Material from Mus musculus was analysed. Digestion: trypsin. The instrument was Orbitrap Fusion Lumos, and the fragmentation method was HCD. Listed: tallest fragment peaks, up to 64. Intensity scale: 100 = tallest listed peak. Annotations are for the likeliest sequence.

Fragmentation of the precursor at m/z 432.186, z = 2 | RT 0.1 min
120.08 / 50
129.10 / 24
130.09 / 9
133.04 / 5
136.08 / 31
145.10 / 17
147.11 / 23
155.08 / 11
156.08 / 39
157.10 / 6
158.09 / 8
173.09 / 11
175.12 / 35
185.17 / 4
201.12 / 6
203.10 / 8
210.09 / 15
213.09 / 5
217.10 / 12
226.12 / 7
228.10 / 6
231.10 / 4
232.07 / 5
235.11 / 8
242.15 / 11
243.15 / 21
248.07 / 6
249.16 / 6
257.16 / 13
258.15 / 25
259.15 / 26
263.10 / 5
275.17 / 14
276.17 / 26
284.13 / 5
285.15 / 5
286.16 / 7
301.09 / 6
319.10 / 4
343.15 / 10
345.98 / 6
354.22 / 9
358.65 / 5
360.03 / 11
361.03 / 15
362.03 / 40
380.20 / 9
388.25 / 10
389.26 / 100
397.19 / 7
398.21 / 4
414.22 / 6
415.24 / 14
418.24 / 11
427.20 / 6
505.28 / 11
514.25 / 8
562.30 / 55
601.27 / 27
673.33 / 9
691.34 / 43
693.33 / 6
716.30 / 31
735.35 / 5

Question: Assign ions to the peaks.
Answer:
  175.12 y1 +R
  427.20 y3 +HD
  514.25 y4 +S
  601.27 y5 +S
  716.30 y6 +D
  358.65 y6 2+
  263.10 b2 +FD
  158.09 y1-NH3
  235.11 a2
  120.08 imm. F

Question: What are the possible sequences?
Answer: FDSSHDR 95%